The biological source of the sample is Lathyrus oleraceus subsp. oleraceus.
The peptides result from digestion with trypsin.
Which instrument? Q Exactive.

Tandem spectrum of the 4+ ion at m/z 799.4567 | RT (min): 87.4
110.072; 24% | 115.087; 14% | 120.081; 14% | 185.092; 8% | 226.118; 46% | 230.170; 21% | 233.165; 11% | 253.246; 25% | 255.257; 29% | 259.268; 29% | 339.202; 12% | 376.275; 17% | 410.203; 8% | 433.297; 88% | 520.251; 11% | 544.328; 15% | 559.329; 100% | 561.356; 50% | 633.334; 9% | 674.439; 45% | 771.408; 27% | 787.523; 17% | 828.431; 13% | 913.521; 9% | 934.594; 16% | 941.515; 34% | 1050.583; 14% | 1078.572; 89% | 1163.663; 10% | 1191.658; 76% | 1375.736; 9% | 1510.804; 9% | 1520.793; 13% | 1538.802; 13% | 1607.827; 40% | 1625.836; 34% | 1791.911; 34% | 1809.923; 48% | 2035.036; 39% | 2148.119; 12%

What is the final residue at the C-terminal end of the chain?
Lysine, K.

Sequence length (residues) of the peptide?
25 residues.

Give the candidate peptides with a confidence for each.
(tmt)-TIDPN(deam)GLHLPSYSPSPQLIFIIQGK(tmt)
ID confidence: 98%

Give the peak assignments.
376.28 y1 | 433.30 y2 | 561.36 y3 | 674.44 y4 | 787.52 y5 | 934.59 y6 | 559.33 b3 | 771.41 b5 | 828.43 b6 | 941.52 b7 | 1078.57 b8 | 1191.66 b9 | 1375.74 b11 | 1538.80 b12 | 1625.84 b13 | 1809.92 b15 | 2035.04 b17 | 2148.12 b18 | 544.33 y3-NH3 | 1520.79 b12-H2O | 1607.83 b13-H2O | 1791.91 b15-H2O | 913.52 a7 | 1050.58 a8 | 1163.66 a9 | 1510.80 a12 | 185.09 int PS | 226.12 int PQ | 339.20 int PQL | 410.20 int PSPQ | 520.25 int PN(deam)GLH | 633.33 int PN(deam)GLHL | 110.07 Imm-H | 120.08 Imm-F | 230.17 cleaved tag

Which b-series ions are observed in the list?
b3, b5, b6, b7, b8, b9, b11, b12, b13, b15, b17 and b18.

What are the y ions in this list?
y1, y2, y3, y4, y5 and y6.